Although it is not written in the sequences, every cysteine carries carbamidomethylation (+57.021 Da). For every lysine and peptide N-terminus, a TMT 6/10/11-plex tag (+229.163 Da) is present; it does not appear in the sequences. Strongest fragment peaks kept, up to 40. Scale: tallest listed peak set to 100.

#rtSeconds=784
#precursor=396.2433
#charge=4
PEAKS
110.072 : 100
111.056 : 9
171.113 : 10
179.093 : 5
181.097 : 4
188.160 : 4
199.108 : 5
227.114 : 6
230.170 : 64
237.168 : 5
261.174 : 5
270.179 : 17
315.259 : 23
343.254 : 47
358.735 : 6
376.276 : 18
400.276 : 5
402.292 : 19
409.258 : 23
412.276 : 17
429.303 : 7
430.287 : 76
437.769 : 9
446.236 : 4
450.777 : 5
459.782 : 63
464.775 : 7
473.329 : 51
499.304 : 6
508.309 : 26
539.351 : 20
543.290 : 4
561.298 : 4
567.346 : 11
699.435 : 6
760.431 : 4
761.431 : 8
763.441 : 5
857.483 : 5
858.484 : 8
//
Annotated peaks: 376.276: y_1, 473.329: y_2, 237.168: y_2²⁺, 358.735: y_4²⁺, 409.258: y_5²⁺, 459.782: y_6²⁺, 508.309: y_7²⁺, 343.254: b_1, 430.287: b_2, 567.346: b_3, 699.435: y_4-NH3, 450.777: y_6-H2O²⁺, 499.304: y_7-H2O²⁺, 412.276: b_2-H2O, 315.259: a_1, 402.292: a_2, 539.351: a_3, 171.113: int(PT-CO), 181.097: int(PT-H2O), 199.108: int(PT), 446.236: int(TTSR), 543.290: int(PTTSR), 110.072: Imm-H, 230.170: cleaved tag
Hits:
1) LSHPTTSRPK [99%]
Mods: only the fixed ones | Molecular formula: C64[13C]8H122N18[15N]2O19 | Cleavages seen: 8 of 9 | Protein match: SH3 domain-containing kinase-binding protein 1 (SH3KBP1, Q96B97) | Residues: 476-485 | Organism: Homo sapiens | Residues whose order the peaks leave open: S7-R8

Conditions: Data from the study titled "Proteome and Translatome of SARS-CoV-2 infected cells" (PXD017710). Derived from Homo sapiens. The sample: run type: fraction series; material: cells; fraction: 8. Enzymatic digestion was performed using trypsin. Acquired on Q Exactive HF with HCD.